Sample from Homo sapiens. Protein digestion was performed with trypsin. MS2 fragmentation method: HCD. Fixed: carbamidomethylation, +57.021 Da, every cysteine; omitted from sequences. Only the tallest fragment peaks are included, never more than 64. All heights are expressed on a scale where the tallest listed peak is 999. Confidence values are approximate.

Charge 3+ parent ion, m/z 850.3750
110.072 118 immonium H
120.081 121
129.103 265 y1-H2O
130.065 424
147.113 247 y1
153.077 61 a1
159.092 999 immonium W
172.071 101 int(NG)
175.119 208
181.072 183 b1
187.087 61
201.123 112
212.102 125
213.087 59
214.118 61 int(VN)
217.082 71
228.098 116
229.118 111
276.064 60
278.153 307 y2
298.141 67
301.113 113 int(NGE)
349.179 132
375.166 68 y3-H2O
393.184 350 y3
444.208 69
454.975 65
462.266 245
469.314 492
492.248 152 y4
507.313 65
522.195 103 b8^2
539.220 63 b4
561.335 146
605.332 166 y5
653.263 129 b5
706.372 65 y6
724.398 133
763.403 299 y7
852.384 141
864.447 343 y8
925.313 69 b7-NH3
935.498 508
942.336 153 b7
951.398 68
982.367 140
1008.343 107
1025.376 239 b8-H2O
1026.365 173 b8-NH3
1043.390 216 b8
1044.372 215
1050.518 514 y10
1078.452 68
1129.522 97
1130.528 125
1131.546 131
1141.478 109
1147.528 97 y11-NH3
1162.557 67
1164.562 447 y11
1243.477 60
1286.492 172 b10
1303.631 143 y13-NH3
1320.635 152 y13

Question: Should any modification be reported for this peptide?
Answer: Yes, the peptide carries carbamylation on the N-terminus.

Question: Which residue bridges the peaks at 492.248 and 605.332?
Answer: The gap equals 113.084 and corresponds to leucine or isoleucine (L/I), which has a residue mass of 113.084.

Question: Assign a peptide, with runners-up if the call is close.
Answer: (+43.01)-HTQENCETWGVNGETGTLVDMK (confidence 99%)

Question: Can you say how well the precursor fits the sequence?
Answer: Error in ppm: +2.9 (calculated m/z 850.3726).